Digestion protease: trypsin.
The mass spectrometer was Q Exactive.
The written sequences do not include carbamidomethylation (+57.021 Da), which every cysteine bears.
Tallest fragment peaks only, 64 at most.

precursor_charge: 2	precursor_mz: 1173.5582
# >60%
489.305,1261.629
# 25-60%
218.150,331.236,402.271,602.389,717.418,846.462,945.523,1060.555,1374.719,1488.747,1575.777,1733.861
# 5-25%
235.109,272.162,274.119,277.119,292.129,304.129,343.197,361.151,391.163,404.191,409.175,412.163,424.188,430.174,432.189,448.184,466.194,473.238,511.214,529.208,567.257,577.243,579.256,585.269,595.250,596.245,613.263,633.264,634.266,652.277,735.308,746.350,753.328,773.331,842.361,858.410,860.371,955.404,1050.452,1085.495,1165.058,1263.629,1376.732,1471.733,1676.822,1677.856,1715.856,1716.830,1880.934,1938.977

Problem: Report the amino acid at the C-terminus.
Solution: Lysine, K.

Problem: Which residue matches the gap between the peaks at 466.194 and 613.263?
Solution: The difference is 147.069, which corresponds to phenylalanine (F), residue mass 147.068.

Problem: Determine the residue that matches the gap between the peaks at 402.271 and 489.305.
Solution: A gap of 87.034 fits serine (S), residue mass 87.032.

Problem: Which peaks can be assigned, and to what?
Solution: y2 +AK at 218.150, y3 +L at 331.236, y4 +A at 402.271, y5 +S at 489.305, y6 +I at 602.389, y7 +D at 717.418, y8 +E at 846.462, y9 +V at 945.523, y10 +D at 1060.555, y12 +SN at 1261.629, y13 +L at 1374.719, y14 +N at 1488.747, y15 +S at 1575.777, y16 +T at 1676.822, y17 +G at 1733.861, y18 +F at 1880.934, b4 at 409.175, b5 +G at 466.194, b6 +F at 613.263, b11 at 1085.495, y14-NH3 at 1471.733, y17-H2O at 1715.856, y17-NH3 at 1716.830, b3-H2O at 304.129, b4-H2O at 391.163, b5-H2O at 448.184, b6-H2O at 595.250, b7-H2O at 652.277, b8-H2O at 753.328, a6 at 585.269, parent-NH3 2+ at 1165.058, internal SF at 235.109, internal ISA at 272.162, internal FSG-H2O at 274.119, internal FSG at 292.129, internal SALA at 343.197

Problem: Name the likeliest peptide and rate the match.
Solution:
1) SSFSGFGTSNLSNDVEDISALAK, very strong, 99%

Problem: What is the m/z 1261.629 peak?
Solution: Peak at m/z 1261.629, assigned y12: the last 12 residues (SNDVEDISALAK), charge 1+.